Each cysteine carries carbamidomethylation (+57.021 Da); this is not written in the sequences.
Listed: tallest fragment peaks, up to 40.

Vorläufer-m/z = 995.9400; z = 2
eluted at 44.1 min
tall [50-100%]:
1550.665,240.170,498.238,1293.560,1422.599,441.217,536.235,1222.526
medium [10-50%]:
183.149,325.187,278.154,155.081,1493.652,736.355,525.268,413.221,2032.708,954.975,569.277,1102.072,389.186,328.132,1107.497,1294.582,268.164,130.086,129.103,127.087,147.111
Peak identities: y1 +K 147.111, y2 +M 278.154, y4 +EE 536.235, y6 +TV 736.355, y9 +ENQ 1107.497, y10 +D 1222.526, y11 +A 1293.560, y12 +E 1422.599, y13 +A 1493.652, y14 +G 1550.665, b3 +[+42.0106]-MGP 328.132, b4 +I 441.217, b5 +G 498.238, b6 +A 569.277, y1-H2O 129.103, y1-NH3 130.086, y3-H2O 389.186, a4 413.221, internal-GP-CO 127.087, internal-GP 155.081, internal-GPI 268.164, internal-GPIG 325.187
Best candidate: [+42.0106]-MGPIGAEADENQTVEEMK
Assignment confidence: firm
Formula: C81H131N21O33S2; Precursor mass error: -0.3 ppm; Intensity explained: 78%; Taxon: Homo sapiens; Neutral mass: 1989.865 Da; Residues whose order the peaks leave open: M1-P3, E10-Q12, T13-V14

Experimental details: Taxon: Homo sapiens. Protease used: trypsin. Fragmentation mode: HCD.